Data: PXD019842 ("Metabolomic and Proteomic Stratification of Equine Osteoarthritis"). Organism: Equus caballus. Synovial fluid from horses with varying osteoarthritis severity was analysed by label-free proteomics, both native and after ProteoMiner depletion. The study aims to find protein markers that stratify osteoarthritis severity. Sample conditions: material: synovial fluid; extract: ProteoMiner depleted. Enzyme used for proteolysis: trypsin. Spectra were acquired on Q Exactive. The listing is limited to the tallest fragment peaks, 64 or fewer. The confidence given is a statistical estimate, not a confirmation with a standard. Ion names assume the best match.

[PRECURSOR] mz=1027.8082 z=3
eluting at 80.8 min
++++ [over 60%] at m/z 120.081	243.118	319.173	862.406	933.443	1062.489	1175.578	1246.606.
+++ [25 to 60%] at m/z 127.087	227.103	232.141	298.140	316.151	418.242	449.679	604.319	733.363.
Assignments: y2+ at 232.14; y3+ at 319.17; y4+ at 418.24; y5+ at 604.32; y6+ at 733.36; y7+ at 862.41; y8+ at 933.44; y9+ at 1062.49; y10+ at 1175.58; y11+ at 1246.61; b3+ at 316.15; b3-H2O+ at 298.14; internal PE at 227.10; Imm-F at 120.08
Putative peptide: SDLFQDDLYPDTAGPEAALEAEEWVSGR (90%)
PTMs: none | Formula: C135H197N33O50 | Theoretical neutral mass: 3080.3887 Da | Share of listed intensity explained: 86% | Cleavages seen: 11 of 27 | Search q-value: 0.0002 | Neutral mass: 3080.403 Da | Residues whose order the peaks leave open: S1-L3, F4-A17, G27-R28